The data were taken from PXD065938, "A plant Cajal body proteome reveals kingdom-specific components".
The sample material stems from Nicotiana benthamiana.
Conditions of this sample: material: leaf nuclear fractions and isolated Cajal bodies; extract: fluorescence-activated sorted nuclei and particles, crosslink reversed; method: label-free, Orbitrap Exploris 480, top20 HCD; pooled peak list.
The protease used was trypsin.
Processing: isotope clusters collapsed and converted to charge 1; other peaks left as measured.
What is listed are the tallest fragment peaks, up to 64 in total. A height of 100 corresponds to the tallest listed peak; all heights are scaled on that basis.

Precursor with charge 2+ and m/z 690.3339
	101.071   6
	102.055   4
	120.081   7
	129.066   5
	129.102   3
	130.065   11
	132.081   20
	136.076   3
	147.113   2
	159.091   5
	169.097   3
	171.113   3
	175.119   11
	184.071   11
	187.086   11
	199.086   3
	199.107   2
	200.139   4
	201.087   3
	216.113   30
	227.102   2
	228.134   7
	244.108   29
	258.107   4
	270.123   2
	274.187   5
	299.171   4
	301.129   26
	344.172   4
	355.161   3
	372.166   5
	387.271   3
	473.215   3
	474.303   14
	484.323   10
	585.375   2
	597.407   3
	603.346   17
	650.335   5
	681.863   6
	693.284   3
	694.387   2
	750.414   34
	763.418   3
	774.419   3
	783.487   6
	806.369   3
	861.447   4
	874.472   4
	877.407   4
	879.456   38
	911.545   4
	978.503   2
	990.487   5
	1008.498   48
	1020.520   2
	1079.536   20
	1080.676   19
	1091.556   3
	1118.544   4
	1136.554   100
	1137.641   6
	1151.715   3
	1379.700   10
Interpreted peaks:
| m/z | ion |
|---|---|
| 175.12 | y_1 +R |
| 274.19 | y_2 +V |
| 387.27 | y_3 +I |
| 474.30 | y_4 +S |
| 603.35 | y_5 +E |
| 750.41 | y_6 +F |
| 879.46 | y_7 +E |
| 1008.50 | y_8 +E |
| 1079.54 | y_9 +A |
| 1136.55 | y_10 +G |
| 244.11 | b_2 +GW |
| 301.13 | b_3 +G |
| 372.17 | b_4 +A |
| 861.45 | y_7-H2O |
| 990.49 | y_8-H2O |
| 1118.54 | y_10-H2O |
| 216.11 | a_2 |
| 344.17 | a_4 |
| 101.07 | int. GA-CO |
| 129.07 | int. GA |
| 201.09 | int. AE |
| 258.11 | int. GAE |
| 102.06 | imm(E) |
| 120.08 | imm(F) |
| 159.09 | imm(W) |
Putative peptide: GWGAEEFESIVR (confidence 99%)
PTMs: none; Elemental formula: C62H90N16O20; Monoisotopic mass: 1378.6517 Da; Mass error: +1.1 ppm; Backbone bonds with an ion: 10 of 11; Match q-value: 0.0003; Measured neutral mass: 1378.653 Da; Residues whose order the peaks leave open: G1-W2